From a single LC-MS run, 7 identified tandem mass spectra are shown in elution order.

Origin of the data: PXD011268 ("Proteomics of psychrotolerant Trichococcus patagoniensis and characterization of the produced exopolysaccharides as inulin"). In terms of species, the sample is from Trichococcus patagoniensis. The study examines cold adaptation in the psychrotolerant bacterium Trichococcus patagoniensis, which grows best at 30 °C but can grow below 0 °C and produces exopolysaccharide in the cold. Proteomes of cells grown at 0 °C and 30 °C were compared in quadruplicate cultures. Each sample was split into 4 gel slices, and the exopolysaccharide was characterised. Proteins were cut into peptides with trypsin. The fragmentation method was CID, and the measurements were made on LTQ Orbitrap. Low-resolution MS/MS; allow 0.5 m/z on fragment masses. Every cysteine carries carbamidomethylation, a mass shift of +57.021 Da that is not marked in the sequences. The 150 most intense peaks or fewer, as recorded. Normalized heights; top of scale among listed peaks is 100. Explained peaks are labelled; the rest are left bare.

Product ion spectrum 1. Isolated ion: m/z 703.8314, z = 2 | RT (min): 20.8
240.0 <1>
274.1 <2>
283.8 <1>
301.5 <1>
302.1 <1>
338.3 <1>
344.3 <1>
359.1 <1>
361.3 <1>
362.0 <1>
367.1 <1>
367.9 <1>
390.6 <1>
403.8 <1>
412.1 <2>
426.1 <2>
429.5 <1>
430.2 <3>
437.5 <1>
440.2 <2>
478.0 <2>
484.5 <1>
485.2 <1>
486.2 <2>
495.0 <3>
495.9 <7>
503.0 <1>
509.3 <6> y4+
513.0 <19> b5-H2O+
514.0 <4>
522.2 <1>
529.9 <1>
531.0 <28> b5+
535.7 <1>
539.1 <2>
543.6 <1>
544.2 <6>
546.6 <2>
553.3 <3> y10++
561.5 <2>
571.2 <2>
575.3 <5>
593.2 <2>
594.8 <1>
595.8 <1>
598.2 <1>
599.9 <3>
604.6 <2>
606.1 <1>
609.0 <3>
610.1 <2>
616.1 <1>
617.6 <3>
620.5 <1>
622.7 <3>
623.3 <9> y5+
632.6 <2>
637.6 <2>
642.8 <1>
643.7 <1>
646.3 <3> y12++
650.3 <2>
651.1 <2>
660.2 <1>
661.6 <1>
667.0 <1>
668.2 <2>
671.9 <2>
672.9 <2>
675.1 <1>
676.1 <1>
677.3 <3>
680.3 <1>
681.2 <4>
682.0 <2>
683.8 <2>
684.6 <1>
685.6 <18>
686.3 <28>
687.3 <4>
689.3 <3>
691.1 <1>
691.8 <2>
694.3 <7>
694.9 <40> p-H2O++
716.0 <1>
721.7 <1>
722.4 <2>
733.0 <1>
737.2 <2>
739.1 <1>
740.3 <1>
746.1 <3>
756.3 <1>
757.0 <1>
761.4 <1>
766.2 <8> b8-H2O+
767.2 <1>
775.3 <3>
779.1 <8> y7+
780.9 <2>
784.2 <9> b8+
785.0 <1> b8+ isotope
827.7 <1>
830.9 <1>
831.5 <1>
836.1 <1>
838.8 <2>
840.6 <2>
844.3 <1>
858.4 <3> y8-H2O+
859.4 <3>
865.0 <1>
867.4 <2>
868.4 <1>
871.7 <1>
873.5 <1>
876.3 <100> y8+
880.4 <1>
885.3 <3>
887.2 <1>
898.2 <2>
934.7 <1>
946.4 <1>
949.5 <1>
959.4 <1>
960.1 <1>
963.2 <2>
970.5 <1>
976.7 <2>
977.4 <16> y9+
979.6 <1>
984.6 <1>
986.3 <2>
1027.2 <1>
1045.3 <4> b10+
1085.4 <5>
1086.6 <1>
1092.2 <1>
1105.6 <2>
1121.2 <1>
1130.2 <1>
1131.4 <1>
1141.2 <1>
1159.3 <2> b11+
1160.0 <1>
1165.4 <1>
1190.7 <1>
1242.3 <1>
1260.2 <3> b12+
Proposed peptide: DGEQTPGVNFNTK [confident, 99%]
Source protein: 2-isopropylmalate synthase (leuA, A0A2T5IAV5)
Protein's organism: Trichococcus patagoniensis
Measured neutral mass: 1405.648 Da

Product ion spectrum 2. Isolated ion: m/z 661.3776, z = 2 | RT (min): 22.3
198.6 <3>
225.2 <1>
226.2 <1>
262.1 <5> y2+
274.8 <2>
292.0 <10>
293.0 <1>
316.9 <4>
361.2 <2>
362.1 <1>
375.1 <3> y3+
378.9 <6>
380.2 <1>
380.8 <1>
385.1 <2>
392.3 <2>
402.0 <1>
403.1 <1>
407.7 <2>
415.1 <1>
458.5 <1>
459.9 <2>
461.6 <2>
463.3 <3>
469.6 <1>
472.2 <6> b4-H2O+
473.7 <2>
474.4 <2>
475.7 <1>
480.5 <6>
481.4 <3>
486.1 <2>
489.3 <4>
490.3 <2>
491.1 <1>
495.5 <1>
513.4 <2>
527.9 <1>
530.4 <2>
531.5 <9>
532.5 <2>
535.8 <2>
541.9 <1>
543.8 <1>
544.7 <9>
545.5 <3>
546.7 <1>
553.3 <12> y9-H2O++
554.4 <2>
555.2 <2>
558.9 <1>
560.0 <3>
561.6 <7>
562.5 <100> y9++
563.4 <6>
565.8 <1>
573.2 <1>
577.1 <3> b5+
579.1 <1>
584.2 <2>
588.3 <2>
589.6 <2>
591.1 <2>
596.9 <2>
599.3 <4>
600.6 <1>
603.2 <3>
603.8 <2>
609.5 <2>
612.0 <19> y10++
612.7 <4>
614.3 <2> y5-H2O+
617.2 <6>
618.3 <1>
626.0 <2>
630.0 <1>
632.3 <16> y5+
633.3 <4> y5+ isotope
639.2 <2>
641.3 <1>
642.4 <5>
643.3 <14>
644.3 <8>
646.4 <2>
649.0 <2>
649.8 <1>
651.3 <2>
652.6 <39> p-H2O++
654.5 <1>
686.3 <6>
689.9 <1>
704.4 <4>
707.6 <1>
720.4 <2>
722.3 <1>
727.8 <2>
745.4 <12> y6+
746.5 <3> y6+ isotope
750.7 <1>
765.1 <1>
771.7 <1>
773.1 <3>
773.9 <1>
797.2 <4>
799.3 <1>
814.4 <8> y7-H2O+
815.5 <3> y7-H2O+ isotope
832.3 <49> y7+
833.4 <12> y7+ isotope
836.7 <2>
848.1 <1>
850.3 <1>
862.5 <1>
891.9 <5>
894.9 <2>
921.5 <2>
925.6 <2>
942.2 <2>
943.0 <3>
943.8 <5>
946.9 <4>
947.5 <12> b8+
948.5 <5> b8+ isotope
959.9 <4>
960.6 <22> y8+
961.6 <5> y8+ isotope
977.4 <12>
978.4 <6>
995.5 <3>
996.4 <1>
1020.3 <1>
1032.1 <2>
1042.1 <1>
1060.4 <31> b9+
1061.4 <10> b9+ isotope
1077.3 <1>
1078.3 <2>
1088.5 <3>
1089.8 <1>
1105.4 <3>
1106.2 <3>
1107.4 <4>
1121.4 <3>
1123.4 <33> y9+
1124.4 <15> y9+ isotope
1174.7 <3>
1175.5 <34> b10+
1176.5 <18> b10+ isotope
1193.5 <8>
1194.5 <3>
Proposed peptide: VVYQSLTRIDK [confident, 99%]
Source protein: 2,3-bisphosphoglycerate-independent phosphoglycerate mutase (gpmI, A0A2T5IN72)
Protein's organism: Trichococcus patagoniensis
Measured neutral mass: 1320.741 Da

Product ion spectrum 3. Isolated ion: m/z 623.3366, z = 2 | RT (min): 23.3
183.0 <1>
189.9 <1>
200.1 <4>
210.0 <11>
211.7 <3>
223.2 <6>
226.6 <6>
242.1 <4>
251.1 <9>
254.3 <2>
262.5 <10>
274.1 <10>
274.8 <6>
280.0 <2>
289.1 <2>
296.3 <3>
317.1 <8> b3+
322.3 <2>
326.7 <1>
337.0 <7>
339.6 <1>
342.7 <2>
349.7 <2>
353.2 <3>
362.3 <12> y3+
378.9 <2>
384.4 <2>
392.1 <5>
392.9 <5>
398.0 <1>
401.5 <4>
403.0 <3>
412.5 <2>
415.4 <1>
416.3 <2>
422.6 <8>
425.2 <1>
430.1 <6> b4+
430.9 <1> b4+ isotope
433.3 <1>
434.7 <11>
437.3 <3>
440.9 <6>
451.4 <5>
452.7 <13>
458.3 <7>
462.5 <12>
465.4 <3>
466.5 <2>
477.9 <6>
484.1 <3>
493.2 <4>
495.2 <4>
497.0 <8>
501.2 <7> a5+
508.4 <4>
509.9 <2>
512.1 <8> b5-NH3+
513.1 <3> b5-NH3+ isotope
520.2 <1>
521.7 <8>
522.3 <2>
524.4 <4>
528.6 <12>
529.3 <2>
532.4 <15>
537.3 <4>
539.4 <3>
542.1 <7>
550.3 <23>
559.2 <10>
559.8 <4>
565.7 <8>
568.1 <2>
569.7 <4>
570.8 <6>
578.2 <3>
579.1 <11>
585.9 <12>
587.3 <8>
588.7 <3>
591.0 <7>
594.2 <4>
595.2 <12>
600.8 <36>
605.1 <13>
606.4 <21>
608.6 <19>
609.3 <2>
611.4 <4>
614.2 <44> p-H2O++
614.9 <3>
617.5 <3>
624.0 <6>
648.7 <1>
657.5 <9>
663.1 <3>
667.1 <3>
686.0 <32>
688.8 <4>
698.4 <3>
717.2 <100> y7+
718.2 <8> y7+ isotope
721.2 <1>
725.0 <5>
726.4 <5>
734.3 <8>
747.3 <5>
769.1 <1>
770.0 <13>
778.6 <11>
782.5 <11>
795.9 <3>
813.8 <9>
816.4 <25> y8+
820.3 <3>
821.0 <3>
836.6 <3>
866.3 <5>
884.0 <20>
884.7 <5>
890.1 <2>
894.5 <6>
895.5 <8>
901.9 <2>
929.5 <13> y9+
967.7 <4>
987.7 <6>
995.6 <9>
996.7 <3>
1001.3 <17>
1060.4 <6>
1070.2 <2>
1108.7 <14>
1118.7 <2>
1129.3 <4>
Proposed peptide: MGQLVGNIASQK [fairly confident, 95%]
Source protein: UPF0210 protein C8U37_111108 (C8U37_111108, A0A2T5IJL5)
Protein's organism: Trichococcus patagoniensis
Measured neutral mass: 1244.659 Da

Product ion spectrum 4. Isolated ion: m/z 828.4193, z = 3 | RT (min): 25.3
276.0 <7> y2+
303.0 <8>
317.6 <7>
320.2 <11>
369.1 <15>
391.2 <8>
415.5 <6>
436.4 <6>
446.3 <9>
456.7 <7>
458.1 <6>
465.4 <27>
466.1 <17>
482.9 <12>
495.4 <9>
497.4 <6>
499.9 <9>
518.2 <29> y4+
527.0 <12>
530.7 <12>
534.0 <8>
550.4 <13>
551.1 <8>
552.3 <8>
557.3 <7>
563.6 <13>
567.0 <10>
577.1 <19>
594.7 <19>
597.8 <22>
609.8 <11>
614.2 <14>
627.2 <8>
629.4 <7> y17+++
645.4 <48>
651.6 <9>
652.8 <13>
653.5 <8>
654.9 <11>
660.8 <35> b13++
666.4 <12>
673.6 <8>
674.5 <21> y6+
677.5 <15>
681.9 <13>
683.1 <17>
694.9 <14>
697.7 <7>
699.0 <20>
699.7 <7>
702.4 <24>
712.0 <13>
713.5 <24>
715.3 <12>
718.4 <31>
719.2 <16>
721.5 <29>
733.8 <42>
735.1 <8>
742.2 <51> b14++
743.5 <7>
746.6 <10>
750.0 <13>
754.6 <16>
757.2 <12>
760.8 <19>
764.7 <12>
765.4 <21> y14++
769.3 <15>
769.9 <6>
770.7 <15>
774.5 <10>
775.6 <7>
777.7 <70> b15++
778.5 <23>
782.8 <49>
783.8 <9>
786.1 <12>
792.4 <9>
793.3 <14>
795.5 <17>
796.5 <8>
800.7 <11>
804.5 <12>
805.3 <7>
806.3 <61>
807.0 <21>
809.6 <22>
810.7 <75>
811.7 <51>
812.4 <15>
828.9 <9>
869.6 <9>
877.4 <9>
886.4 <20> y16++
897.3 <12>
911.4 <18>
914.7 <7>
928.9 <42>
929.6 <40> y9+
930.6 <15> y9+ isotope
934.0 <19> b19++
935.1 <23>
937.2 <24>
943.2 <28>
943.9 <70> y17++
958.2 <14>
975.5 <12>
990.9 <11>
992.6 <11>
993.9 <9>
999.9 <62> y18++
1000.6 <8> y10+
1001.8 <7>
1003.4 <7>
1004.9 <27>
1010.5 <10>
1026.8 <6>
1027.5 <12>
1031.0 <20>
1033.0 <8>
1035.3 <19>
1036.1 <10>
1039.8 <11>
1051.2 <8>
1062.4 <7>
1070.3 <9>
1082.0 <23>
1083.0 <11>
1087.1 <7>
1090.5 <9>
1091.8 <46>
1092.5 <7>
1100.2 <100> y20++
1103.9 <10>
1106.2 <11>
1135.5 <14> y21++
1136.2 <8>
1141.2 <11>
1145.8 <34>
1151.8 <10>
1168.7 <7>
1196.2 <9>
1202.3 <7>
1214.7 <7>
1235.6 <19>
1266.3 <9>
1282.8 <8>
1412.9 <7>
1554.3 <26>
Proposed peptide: AAAAEALNQNQTHYAPSAGVLETR [confident, 99%]
Source protein: Aminotransferase (C8U37_1308, A0A2T5I8U2)
Protein's organism: Trichococcus patagoniensis
Measured neutral mass: 2482.236 Da

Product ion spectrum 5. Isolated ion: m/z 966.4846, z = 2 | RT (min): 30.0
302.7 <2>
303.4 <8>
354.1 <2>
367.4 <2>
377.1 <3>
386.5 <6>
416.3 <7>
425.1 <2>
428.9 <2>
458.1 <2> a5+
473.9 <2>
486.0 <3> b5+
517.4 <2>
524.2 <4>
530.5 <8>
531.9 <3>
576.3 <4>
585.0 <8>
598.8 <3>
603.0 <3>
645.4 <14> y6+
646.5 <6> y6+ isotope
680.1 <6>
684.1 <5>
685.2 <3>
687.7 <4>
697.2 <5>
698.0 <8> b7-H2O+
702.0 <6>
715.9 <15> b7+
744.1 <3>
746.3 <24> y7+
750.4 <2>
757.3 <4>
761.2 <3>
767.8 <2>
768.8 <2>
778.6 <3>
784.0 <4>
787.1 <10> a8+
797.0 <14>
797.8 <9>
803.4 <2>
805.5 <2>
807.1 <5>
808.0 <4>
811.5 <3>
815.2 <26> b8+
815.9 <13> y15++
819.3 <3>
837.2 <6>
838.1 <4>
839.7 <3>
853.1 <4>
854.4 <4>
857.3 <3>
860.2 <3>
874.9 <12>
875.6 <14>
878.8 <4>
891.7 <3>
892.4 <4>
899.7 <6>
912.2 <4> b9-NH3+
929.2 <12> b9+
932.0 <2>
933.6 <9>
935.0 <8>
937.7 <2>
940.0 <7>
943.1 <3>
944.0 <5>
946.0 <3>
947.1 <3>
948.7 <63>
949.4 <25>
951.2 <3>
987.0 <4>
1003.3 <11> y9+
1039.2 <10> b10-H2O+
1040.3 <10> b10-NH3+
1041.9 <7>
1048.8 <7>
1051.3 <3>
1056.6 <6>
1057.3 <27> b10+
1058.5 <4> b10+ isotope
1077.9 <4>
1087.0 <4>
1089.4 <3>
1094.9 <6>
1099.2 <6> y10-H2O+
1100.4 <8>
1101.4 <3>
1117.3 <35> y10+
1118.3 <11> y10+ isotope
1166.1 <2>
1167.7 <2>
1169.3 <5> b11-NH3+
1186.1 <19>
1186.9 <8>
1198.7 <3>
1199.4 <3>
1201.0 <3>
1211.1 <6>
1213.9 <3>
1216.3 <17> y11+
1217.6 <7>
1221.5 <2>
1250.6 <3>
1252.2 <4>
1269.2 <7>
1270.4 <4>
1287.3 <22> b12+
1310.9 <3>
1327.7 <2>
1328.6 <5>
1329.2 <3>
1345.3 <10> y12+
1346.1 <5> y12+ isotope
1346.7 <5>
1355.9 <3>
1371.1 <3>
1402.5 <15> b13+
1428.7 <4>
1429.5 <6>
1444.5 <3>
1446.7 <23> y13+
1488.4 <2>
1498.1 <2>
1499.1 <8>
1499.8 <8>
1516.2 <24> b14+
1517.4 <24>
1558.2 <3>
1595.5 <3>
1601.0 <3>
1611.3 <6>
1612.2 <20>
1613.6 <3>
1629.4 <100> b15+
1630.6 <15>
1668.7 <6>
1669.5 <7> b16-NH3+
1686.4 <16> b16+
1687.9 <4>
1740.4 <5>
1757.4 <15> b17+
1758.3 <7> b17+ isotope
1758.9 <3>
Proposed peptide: MAVIATEVNQETDNIGAR [confident, 99%]
Source protein: ATP-dependent protease ATPase subunit HslU (hslU, A0A2T5IKV0)
Protein's organism: Trichococcus patagoniensis
Measured neutral mass: 1930.955 Da

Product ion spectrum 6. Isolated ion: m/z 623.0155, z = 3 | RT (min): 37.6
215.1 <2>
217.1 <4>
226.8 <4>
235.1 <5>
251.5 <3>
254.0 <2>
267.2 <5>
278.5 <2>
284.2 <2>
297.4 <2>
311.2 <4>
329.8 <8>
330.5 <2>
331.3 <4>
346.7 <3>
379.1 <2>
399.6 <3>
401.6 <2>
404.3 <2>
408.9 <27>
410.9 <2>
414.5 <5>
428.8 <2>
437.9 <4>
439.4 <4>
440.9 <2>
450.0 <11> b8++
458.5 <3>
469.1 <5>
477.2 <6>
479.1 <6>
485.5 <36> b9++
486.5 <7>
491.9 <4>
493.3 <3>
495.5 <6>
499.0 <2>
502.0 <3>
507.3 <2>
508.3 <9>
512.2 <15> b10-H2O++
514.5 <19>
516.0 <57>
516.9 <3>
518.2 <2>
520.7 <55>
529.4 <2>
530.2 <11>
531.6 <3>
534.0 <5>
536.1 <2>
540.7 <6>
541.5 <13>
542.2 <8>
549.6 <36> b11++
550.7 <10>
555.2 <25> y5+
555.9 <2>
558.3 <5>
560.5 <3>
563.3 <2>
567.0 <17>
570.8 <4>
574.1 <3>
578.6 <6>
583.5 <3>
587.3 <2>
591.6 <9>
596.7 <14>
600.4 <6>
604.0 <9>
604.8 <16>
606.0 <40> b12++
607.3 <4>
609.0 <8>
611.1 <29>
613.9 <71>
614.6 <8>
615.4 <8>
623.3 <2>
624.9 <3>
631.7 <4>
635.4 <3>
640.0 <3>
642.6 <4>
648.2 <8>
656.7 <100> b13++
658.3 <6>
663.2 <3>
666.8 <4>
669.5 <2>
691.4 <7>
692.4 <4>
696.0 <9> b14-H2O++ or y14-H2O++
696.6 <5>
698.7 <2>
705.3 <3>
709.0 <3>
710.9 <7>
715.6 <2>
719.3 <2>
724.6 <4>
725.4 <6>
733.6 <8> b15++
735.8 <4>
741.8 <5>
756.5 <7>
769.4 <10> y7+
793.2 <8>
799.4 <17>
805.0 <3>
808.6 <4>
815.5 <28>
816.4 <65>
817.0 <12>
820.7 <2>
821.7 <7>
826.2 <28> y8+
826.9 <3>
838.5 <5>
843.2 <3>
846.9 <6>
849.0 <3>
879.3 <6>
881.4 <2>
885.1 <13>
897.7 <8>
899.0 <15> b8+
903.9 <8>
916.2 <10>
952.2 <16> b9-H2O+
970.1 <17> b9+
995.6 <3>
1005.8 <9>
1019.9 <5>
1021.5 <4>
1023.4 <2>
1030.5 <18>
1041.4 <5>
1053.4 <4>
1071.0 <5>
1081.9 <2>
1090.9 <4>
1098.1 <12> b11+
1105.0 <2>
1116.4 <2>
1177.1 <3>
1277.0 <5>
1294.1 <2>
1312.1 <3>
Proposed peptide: QLTDEQLAAAGITPGLIR [fairly confident, 90%]
Source protein: O-acetylhomoserine (Thiol)-lyase (C8U37_101176, A0A2T5IR78)
Protein's organism: Trichococcus patagoniensis
Measured neutral mass: 1866.025 Da

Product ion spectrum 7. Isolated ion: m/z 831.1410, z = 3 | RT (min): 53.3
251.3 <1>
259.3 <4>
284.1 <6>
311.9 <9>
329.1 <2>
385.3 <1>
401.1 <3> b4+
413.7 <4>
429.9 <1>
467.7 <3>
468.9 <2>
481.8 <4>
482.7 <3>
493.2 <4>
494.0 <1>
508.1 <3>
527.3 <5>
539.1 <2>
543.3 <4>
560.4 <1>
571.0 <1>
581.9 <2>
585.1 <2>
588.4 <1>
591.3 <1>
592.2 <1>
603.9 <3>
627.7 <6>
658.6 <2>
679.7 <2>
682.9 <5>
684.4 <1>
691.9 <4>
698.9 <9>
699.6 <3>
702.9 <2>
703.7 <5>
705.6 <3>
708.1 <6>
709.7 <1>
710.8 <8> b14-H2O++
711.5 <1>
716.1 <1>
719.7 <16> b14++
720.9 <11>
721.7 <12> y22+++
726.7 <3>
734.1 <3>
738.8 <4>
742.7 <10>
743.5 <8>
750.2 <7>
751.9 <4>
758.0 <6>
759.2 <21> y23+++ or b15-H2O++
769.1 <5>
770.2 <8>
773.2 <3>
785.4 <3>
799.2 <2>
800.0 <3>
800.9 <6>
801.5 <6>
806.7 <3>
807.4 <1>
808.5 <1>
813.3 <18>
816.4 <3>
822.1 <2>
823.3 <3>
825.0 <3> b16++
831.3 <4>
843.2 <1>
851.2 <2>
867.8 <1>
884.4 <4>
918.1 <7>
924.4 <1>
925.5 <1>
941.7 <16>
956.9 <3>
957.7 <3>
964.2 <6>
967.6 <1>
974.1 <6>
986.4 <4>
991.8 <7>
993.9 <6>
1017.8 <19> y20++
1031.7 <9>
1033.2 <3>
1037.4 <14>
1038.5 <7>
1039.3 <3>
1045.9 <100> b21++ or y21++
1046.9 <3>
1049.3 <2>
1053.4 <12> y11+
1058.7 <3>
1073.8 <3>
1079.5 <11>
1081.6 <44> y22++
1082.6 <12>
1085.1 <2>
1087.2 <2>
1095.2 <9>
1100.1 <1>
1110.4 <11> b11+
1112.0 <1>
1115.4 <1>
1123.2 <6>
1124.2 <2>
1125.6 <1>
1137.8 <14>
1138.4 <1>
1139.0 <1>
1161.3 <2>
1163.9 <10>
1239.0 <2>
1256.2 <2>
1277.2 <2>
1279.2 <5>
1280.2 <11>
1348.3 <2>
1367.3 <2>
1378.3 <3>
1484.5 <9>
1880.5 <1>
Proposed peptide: DTLAGPWNAIAEKAPIGAVLTGVVK [confident, 99%]
Source protein: SSU ribosomal protein S1P (C8U37_10772, A0A2T5ILJ9)
Protein's organism: Trichococcus patagoniensis
Measured neutral mass: 2490.401 Da